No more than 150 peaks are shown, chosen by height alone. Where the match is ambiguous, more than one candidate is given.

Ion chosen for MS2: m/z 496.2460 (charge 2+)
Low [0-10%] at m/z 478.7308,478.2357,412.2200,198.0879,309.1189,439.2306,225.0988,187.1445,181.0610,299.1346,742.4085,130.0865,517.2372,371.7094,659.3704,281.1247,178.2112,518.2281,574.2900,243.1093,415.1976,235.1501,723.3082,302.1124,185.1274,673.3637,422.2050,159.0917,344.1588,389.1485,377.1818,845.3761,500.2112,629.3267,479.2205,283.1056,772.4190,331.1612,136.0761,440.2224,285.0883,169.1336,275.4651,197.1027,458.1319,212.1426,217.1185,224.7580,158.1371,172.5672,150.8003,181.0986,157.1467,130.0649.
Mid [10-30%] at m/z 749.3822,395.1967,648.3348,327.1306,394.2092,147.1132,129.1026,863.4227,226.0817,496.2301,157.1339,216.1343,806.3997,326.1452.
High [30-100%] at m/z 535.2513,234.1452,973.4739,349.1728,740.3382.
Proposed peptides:
1) QNTIWDSK, 0.99
PTMs: none | Molecular formula: C43H66N12O15 | Calculated mass: 990.4771 Da | Mass error: +0.4 ppm | Share of listed intensity explained: 63% | Bond coverage: 7 of 7 | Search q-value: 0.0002 | Order not shown by the fragments: none
Matched peaks: 147.1132 y1 | 234.1452 y2 | 349.1728 y3 | 535.2513 y4 | 648.3348 y5 | 749.3822 y6 | 863.4227 y7 | 243.1093 b2 | 344.1588 b3 | 845.3761 b7 | 129.1026 y1-H2O | 130.0865 y1-NH3 | 216.1343 y2-H2O | 217.1185 y2-NH3 | 331.1612 y3-H2O | 517.2372 y4-H2O | 518.2281 y4-NH3 | 225.0988 b2-H2O | 226.0817 b2-NH3 | 326.1452 b3-H2O | 327.1306 b3-NH3 | 439.2306 b4-H2O | 740.3382 b6-H2O | 302.1124 int. WD | 389.1485 int. WDS | 415.1976 int. IWD | 159.0917 imm. W | 235.1501 y2 isotope

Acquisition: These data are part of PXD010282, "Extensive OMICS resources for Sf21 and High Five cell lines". Organisms in this study: Spodoptera frugiperda and Trichoplusia ni. Sample conditions: strain: High Five; material: cells; extract: tryptic peptides, high pH reversed-phase prefractionated; method: MaxQuant Andromeda peak list, HCD FTMS. The enzyme used for digestion was trypsin. The software merged each recognised isotope cluster into one peak at charge 1.